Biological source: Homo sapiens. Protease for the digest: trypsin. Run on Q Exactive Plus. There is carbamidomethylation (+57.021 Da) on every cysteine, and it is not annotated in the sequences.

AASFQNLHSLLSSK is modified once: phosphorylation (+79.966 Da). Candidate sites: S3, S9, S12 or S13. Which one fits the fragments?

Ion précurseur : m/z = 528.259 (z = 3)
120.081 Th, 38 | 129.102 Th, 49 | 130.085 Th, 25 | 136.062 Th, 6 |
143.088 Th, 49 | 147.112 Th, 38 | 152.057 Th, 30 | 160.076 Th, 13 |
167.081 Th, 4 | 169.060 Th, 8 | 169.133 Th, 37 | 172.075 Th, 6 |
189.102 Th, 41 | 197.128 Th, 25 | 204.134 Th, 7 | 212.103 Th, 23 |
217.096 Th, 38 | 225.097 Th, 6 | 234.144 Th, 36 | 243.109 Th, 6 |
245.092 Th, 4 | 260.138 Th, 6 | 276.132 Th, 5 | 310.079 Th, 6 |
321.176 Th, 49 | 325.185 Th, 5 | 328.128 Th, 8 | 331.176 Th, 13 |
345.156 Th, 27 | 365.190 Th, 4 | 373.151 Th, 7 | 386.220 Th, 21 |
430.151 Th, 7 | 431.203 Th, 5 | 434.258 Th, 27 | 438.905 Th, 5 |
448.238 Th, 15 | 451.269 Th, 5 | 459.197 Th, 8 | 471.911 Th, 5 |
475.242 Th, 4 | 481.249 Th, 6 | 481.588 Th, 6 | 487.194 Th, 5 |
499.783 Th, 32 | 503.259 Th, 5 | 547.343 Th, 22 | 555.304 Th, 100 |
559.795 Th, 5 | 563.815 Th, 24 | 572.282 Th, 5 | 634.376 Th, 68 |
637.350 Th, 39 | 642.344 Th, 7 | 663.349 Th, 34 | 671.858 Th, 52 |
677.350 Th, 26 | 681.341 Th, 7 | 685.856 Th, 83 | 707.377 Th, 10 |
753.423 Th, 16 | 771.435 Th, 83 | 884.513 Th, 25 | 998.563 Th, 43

It is S3, and not S9, that fits y6 at 634.376, y7 at 771.435 and y9 at 998.563. There is a fit between y3 at 321.176, y6 at 634.376 and y7 at 771.435 and S3, and none between y3 at 321.176, y6 at 634.376 and y7 at 771.435 and S12. The ions y3 at 321.176, y6 at 634.376 and y7 at 771.435 fit S3 and not S13. The modification lies on S3, hence AAS[+79.9663]FQNLHSLLSSK.

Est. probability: 99%
Peak annotations:
| m/z | ion |
|---|---|
| 555.304 | y10-NH3++ |
| 771.435 | y7 |
| 634.376 | y6 |
| 671.858 | y12-H3PO4++ |
| 321.176 | y3 |
| 129.102 | y1-H2O |
| 998.563 | y9 |
| 637.350 | y11++ |
| 120.081 | F immonium |
| 147.112 | y1 |
| 234.144 | y2 |
| 499.783 | y9++ |
| 434.258 | y4 |
| 884.513 | y8 |
| 130.085 | y1-NH3 |
| 563.815 | y10++ |
| 212.103 | b3-H3PO4 |
| 547.343 | y5 |
| 386.220 | y7++ |
| 753.423 | y7-H2O |
| 707.377 | y13-H3PO4++ |
| 243.109 | internal QN |
| 310.079 | b3 |
| 225.097 | internal HS |
| 276.132 | internal FQ |
| 503.259 | internal FQNL |
| 365.190 | internal NLH |